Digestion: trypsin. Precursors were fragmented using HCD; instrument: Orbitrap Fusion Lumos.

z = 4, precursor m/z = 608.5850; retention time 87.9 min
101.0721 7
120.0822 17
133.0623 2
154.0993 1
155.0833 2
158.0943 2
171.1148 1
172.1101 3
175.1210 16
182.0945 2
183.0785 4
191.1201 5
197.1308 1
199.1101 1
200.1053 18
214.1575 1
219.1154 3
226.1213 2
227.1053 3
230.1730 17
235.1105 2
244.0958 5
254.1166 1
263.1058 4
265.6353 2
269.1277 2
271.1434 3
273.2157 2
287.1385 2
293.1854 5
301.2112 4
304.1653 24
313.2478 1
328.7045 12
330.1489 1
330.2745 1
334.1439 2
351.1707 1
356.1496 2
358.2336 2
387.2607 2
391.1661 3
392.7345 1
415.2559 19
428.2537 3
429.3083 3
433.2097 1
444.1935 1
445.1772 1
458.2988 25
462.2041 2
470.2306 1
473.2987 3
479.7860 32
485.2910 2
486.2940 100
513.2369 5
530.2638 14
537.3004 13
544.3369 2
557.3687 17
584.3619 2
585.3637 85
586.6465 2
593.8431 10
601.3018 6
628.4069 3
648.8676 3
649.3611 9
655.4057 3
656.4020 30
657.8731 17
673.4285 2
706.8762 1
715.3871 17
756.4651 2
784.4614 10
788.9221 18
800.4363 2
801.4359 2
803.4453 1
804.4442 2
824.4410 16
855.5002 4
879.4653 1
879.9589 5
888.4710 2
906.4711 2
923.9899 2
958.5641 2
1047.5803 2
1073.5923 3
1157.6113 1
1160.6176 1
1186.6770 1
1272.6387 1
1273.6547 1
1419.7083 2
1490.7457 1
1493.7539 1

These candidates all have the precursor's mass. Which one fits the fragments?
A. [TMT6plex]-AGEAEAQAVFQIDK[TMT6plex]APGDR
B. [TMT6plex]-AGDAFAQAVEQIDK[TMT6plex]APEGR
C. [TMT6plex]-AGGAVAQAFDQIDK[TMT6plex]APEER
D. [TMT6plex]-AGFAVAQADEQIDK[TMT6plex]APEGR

Selected: C, [TMT6plex]-AGGAVAQAFDQIDK[TMT6plex]APEER.

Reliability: 0.99
Assignments: imm. Q 101.0721 | imm. F 120.0822 | y1-17 158.0943 | internal-AV 171.1148 | internal-AQ-28 172.1101 | y1 175.1210 | internal-AF-28 191.1201 | internal-PE-28 199.1101 | internal-AQ 200.1053 | internal-AF 219.1154 | internal-PE 227.1053 | whole tag 230.1730 | internal-FD-28 235.1105 | internal-DQ 244.0958 | internal-FD 263.1058 | y4^2+ 265.6353 | internal-AQA 271.1434 | a1 273.2157 | y2-17 287.1385 | b1 301.2112 | y2 304.1653 | internal-AFD 334.1439 | internal-PEE 356.1496 | b2 358.2336 | a3 387.2607 | internal-FDQ 391.1661 | b3 415.2559 | internal-K[TMT6plex]A 429.3083 | y3 433.2097 | a4 458.2988 | internal-QAFD 462.2041 | internal-DK[TMT6plex] 473.2987 | y6^2+ 479.7860 | b4 486.2940 | y4-17 513.2369 | y4 530.2638 | y7^2+ 537.3004 | internal-DK[TMT6plex]A 544.3369 | a5 557.3687 | b5 585.3637 | y8^2+ 593.8431 | y5 601.3018 | a6 628.4069 | y9-18^2+ 648.8676 | y9-17^2+ 649.3611 | internal-K[TMT6plex]APE 655.4057 | b6 656.4020 | y9^2+ 657.8731 | y10-17^2+ 706.8762 | y10^2+ 715.3871 | a7 756.4651 | b7 784.4614 | y11^2+ 788.9221 | y12^2+ 824.4410 | b8 855.5002 | y13-18^2+ 879.4653 | y13-17^2+ 879.9589 | y13^2+ 888.4710 | y14^2+ 923.9899 | y6 958.5641 | y7 1073.5923 | y8 1186.6770